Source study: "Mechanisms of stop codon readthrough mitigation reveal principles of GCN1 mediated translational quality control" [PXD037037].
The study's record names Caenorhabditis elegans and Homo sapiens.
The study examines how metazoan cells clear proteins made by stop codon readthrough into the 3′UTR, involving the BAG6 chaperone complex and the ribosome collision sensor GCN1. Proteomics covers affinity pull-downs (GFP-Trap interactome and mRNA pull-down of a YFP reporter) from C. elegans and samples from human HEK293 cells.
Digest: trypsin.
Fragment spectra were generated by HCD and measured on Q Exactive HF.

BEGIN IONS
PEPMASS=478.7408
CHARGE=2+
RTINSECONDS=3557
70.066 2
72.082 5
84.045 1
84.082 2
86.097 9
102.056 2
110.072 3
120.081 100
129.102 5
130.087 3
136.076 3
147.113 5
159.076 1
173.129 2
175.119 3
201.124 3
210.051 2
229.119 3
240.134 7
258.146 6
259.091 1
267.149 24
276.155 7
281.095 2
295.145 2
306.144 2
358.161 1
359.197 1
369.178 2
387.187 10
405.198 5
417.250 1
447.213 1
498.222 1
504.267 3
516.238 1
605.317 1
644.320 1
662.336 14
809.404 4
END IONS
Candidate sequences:
1. FFGTVEEK	99%
Elemental formula: C45H65N9O14
Calculated mass: 955.4651 Da
Intensity explained: 85%
Residues the ladder does not order: none
Annotation: 72.082 (imm V), 84.045 (imm E-H2O), 84.082 (imm K-NH3), 102.056 (imm E), 120.081 (imm F), 129.102 (y1-H2O), 130.087 (y1-NH3), 147.113 (y1), 159.076 (int. GT), 173.129 (int. TV-CO), 201.124 (int. TV), 229.119 (int. VE), 258.146 (y2-H2O), 259.091 (int. EE), 267.149 (a2), 276.155 (y2), 295.145 (b2), 306.144 (int. FGT), 358.161 (int. VEE), 387.187 (y3-H2O), 405.198 (y3), 504.267 (y4), 605.317 (y5), 644.320 (y6-H2O), 662.336 (y6), 809.404 (y7)